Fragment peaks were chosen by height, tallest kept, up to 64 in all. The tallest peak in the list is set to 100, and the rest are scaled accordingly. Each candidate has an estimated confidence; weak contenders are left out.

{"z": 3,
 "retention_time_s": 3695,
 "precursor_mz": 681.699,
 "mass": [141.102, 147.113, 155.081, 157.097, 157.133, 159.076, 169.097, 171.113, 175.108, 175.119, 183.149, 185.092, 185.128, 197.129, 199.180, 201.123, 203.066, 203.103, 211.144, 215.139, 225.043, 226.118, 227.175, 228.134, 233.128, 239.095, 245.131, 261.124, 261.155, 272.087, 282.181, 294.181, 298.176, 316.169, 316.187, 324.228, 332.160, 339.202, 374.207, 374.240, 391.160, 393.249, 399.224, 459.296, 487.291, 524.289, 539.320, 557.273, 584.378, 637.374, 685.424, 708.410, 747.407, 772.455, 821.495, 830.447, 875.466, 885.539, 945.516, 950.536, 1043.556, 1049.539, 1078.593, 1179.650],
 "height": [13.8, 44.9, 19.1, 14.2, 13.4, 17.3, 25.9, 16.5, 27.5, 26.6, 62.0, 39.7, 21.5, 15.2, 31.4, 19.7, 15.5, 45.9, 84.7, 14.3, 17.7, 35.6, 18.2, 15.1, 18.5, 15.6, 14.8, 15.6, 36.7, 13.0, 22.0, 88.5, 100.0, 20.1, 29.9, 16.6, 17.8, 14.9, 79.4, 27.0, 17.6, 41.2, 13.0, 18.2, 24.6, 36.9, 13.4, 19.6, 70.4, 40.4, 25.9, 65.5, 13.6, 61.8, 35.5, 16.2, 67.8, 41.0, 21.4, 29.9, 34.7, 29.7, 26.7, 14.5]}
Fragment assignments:
mz,ion
147.113,y1
294.181,y2
393.249,y3
197.129,y3 2+
524.289,y4
637.374,y5
708.410,y6
821.495,y7
950.536,y8
1078.593,y10
1179.650,y11
203.103,b2
316.187,b3
185.092,b2-H2O
298.176,b3-H2O
539.320,b6-H2O
175.108,a2
316.169,int. ALM
Plausible peptides: {"TTIIGASGYTGAELALMVFK": "very strong, 99%"}
PTMs: none | Chemical formula: C93H151N21O28S | Bond coverage: 12 of 19 | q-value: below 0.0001 | Observed mass: 2042.075 Da | Order not fixed by the main ion series: I4-Y9, G11-A12

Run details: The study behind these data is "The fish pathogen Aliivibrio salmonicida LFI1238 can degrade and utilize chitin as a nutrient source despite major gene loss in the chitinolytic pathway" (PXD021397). The sample was taken from Aliivibrio salmonicida LFI1238. Protease used: trypsin. Fragmentation: HCD; instrument: Q Exactive.